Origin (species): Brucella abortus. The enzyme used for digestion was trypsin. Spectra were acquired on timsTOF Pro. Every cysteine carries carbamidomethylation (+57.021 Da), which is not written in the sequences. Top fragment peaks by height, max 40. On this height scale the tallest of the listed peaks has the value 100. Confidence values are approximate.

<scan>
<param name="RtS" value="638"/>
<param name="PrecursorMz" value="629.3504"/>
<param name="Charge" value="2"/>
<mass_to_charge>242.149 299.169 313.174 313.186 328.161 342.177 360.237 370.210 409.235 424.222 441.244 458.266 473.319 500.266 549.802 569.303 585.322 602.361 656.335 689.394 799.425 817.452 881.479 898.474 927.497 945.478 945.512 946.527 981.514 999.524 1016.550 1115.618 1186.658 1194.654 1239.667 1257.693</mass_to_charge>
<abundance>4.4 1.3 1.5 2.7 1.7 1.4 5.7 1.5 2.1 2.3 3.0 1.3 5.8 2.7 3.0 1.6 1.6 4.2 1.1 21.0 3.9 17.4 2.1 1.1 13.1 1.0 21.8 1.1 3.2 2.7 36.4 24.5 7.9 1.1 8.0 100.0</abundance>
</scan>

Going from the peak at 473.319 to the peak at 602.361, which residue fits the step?
Here the gap is 129.042, a match for glutamate (E) with its residue mass of 129.043.

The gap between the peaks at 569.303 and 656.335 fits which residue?
Difference 87.032, in line with serine (S) (residue mass 87.032).

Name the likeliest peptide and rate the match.
1. AAVAQQSEIGKR (very high, 99%)

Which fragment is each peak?
1257.693 prec; 1016.550 y(9); 1115.618 y(10); 945.512 y(8); 689.394 y(6); 817.452 y(7); 927.497 y(8)-H2O; 1186.658 y(11); 473.319 y(4); 360.237 y(3); 242.149 b(3); 602.361 y(5); 441.244 b(5); 549.802 y(10)-NH3 2+; 500.266 y(9)-NH3 2+; 999.524 y(9)-NH3; 313.186 b(4); 424.222 b(5)-NH3; 409.235 y(7) 2+; 328.161 AQQ internal; 569.303 b(6); 585.322 y(11)-NH3 2+; 370.210 AVAQ internal; 299.169 VAQ internal; 898.474 b(9); 656.335 b(7)

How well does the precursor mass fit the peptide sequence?
The m/z should be 629.3491 in theory, so the error is +2.0 ppm.

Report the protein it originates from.
Adenylate kinase (adk, Q57CS9), residues 37 to 48.

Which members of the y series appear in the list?
y3, y4, y5, y6, y7, y8, y9, y10 and y11.